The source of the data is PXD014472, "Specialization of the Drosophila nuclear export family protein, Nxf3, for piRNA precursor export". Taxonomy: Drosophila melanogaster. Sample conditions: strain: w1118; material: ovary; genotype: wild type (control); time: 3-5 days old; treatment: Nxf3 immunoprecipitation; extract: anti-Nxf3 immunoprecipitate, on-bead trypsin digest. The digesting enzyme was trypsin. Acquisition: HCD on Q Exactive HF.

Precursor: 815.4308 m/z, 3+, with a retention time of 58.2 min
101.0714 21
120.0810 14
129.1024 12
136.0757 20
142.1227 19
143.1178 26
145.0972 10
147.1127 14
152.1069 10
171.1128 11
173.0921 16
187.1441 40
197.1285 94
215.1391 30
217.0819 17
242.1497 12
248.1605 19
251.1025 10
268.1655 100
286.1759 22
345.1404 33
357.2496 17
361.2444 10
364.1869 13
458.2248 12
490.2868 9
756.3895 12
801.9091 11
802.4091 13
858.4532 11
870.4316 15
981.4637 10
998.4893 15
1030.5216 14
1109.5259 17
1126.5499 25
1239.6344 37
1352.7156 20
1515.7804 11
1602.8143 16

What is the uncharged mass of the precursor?
(m/z − 1.00728) × 3 = 2443.271 Da.

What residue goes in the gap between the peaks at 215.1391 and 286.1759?
The gap equals 71.0368 and corresponds to alanine (A), which has a residue mass of 71.0371.

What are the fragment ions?
147.1127 (y1) | 248.1605 (y2) | 361.2444 (y3) | 490.2868 (y4) | 756.3895 (y6) | 870.4316 (y7) | 998.4893 (y8) | 1126.5499 (y9) | 1239.6344 (y10) | 1352.7156 (y11) | 1515.7804 (y12) | 1602.8143 (y13) | 801.9091 (y13^2) | 858.4532 (y14^2) | 1030.5216 (y17^2) | 215.1391 (b2) | 286.1759 (b3) | 129.1024 (y1-H2O) | 981.4637 (y8-NH3) | 1109.5259 (y9-NH3) | 197.1285 (b2-H2O) | 268.1655 (b3-H2O) | 187.1441 (a2) | 143.1178 (internal AV-CO) | 145.0972 (internal TA-CO) | 171.1128 (internal AV) | 173.0921 (internal TA) | 217.0819 (internal SE) | 242.1497 (internal QL) | 251.1025 (internal SY) | 345.1404 (internal SEQ) | 364.1869 (internal LSY) | 458.2248 (internal SEQL) | 101.0714 (imm. Q) | 136.0757 (imm. Y) | 802.4091 (y13^2 13C)

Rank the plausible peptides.
LTAVSEQLSYIIQQNHEELTK, 0.99

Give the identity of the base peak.
The m/z 268.1655 peak is b3-H2O, meaning the first 3 residues (LTA), charge 1+ after loss of water.

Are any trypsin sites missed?
None present.